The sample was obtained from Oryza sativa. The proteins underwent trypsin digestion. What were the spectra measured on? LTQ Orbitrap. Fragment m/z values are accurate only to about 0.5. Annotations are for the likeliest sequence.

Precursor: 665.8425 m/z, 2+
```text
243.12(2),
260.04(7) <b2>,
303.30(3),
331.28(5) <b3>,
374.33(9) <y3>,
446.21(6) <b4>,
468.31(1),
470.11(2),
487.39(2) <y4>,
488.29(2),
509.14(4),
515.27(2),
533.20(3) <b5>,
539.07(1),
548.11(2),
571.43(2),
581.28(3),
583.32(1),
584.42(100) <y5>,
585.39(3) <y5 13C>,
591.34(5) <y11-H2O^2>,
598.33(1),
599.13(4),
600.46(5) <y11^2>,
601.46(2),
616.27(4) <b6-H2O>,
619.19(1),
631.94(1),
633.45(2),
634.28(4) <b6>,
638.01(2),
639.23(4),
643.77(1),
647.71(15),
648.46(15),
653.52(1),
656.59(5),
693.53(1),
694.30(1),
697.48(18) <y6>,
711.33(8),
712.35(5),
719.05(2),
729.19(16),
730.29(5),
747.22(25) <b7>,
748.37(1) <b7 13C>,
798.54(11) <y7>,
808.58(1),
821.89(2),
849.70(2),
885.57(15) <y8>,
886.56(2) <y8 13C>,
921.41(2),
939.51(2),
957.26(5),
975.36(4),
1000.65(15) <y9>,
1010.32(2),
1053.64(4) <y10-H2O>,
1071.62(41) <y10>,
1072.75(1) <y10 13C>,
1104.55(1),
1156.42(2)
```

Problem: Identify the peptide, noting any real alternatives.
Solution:
#1 MQADSTLPIAQR (prob. 99%)